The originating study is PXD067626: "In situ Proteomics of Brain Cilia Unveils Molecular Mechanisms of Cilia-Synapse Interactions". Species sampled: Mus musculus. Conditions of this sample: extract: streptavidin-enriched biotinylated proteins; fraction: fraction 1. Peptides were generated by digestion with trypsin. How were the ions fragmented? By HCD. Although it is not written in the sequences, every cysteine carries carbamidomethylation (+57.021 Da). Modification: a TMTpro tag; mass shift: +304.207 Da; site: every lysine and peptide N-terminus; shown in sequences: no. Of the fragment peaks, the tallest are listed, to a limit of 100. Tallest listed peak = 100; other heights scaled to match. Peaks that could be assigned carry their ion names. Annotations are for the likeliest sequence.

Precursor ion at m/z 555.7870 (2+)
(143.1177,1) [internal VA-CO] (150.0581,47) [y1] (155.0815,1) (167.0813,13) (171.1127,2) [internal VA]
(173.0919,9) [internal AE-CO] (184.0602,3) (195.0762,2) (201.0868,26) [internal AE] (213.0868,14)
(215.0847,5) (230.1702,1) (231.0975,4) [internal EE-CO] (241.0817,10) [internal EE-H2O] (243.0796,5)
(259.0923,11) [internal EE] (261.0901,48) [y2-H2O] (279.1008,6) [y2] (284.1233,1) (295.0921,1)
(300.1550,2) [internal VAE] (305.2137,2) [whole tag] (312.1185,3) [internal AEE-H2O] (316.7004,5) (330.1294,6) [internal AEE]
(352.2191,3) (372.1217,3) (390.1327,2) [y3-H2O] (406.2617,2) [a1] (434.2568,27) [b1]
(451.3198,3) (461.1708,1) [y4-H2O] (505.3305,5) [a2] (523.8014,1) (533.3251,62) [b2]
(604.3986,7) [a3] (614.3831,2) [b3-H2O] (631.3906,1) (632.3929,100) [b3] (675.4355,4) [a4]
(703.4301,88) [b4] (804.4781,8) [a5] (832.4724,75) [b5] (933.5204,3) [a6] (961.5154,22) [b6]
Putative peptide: EVVAEEM, 0.99
Modified residues: only the fixed ones
Precursor error: -0.4 ppm
Intensity explained: 90%
Protein match: Formin-binding protein 1-like (Fnbp1l, Q8K012)
Residues: 87-93
Protein's organism: Mus musculus
Residues the ladder does not order: none